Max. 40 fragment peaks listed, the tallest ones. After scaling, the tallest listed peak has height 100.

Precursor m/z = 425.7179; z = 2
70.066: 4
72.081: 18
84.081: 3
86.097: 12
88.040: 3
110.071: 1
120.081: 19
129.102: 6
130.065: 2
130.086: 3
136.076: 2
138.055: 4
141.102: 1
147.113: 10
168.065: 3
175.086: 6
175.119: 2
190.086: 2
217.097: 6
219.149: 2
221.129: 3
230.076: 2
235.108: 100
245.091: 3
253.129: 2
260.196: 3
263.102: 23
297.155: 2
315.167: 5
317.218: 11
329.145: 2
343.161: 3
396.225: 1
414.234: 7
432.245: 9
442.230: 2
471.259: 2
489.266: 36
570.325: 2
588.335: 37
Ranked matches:
1) DFVGDGIK (very high)
Molecular formula: C38H59N9O13 | Bond coverage: 6 of 7 | Source protein: ATP synthase subunit b (atpF, A0ABX6EFT6) | Precursor neutral mass: 849.421 Da
Matched peaks: 147.11: y1; 260.20: y2; 317.22: y3; 432.25: y4; 489.27: y5; 588.34: y6; 263.10: b2; 129.10: y1-H2O; 130.09: y1-NH3; 414.23: y4-H2O; 471.26: y5-H2O; 570.33: y6-H2O; 245.09: b2-H2O; 88.04: a1; 235.11: a2; 230.08: internal GDG; 329.15: internal VGDG; 343.16: internal GDGI; 72.08: imm V; 84.08: imm K-NH3; 86.10: imm L/I; 120.08: imm F

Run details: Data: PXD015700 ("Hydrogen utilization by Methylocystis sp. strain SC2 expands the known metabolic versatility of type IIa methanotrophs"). organism=Methylocystis hydrogenophila. Sample details: strain: SC2; material: cells. The peptides result from digestion with trypsin. Which instrument? Q Exactive.